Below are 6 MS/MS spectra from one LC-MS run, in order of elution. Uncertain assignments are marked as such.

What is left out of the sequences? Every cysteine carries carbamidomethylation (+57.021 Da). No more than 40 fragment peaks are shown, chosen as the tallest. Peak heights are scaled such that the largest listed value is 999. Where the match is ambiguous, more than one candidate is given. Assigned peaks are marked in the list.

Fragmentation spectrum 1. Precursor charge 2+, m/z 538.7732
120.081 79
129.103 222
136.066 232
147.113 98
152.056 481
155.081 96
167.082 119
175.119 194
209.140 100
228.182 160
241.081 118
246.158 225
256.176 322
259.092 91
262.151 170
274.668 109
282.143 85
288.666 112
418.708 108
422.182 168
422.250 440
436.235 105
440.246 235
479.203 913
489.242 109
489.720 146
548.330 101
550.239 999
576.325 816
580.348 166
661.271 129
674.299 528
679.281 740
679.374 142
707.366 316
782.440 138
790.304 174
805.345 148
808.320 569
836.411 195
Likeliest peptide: no reliable match

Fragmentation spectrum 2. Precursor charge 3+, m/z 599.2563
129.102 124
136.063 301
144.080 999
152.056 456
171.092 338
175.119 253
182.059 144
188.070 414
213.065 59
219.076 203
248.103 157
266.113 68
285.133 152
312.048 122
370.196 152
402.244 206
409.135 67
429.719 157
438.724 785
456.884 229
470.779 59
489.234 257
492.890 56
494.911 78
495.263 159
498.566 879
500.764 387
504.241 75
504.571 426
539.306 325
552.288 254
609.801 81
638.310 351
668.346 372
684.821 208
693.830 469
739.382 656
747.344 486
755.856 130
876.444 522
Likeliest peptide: not identified

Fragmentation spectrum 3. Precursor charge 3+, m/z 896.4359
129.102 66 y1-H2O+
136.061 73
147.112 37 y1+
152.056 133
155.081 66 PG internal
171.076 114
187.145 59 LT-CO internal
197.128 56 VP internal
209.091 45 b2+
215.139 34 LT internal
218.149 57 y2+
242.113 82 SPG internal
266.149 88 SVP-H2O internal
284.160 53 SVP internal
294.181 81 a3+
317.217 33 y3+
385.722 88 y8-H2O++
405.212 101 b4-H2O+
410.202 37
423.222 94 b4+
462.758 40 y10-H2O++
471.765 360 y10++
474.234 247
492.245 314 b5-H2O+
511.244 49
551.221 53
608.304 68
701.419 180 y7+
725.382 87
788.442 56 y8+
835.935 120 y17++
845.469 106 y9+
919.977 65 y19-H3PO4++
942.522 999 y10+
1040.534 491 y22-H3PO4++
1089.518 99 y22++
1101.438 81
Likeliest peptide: [-17.0265]-QPLTSPGSVS[+79.9663]PSRDSSVPGSPSSIVAK
Confidence: fairly high, 85%
Runners-up: something else (very low, 15%)
Modified residues: cyclisation to pyroglutamate on the N-terminus and phosphorylation on S10; Precursor error: +0.3 ppm; Order taken from the database: Q1-P2, L3-T4, P6-S10, P11-V17, P21-I24

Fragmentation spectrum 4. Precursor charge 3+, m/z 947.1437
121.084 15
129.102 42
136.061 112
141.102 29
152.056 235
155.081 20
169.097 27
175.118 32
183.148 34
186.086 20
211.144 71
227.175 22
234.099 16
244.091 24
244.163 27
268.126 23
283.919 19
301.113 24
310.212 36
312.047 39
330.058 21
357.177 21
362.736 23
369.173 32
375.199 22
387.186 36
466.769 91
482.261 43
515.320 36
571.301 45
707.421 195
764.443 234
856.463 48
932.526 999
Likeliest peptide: no reliable match

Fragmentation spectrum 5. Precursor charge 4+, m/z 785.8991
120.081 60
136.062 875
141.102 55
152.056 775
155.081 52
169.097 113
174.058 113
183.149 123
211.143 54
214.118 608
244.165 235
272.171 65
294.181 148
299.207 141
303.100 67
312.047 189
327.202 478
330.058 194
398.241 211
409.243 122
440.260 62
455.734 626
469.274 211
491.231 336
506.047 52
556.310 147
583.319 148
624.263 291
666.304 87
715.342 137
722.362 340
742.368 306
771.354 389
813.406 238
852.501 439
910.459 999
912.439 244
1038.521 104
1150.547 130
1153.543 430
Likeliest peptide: no reliable match

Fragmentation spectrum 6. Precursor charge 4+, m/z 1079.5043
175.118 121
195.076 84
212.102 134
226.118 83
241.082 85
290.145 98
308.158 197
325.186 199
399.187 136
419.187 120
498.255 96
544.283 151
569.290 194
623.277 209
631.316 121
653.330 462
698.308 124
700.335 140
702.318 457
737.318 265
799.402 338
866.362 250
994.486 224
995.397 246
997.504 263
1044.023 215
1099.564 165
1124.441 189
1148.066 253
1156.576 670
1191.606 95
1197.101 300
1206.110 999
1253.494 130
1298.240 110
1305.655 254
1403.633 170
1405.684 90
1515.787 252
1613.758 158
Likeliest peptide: not identified

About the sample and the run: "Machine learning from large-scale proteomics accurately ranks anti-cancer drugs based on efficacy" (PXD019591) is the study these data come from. Taxon: Homo sapiens. The sample: material: cancer cell line. Proteins were digested with trypsin. Source instrument: Q Exactive Plus.